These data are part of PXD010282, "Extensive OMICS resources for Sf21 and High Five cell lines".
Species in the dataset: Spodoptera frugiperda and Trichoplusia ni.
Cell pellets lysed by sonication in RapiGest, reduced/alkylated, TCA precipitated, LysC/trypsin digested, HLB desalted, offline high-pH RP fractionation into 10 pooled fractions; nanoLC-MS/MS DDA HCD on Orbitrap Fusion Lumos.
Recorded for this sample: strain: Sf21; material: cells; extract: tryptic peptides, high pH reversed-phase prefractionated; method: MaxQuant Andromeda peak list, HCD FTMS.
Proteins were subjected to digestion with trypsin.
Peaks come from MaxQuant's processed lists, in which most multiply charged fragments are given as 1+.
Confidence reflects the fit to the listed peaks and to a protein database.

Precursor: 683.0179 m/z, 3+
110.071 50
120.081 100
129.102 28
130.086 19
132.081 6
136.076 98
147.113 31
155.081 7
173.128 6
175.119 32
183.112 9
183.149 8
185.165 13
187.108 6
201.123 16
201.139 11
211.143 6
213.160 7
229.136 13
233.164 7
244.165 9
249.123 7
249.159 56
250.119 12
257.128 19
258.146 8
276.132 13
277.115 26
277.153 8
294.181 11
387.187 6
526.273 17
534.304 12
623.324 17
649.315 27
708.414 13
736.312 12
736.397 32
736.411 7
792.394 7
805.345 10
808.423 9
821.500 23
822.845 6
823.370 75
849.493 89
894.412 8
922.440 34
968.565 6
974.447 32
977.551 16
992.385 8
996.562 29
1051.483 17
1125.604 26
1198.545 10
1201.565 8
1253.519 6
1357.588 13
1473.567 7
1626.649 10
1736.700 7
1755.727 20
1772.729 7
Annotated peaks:
ion	m/z
y1	175.12
y8	823.37
y9	922.44
y10	1051.48
y11	1198.55
b6	526.27
b7	623.32
b8	736.41
b9	849.49
b10	996.56
b11	1125.60
a8	708.41
a9	821.50
a10	968.57
int GTV	258.15
F immonium	120.08
Match: RPGSGAPLLFEVSSC(+57.02)GGTVR (fairly confident)
PTMs: carbamidomethylation on C15; Bond coverage: 8 of 19; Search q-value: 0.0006; Neutral mass: 2046.032 Da; Residues whose order the peaks leave open: R1-A6, S13-V19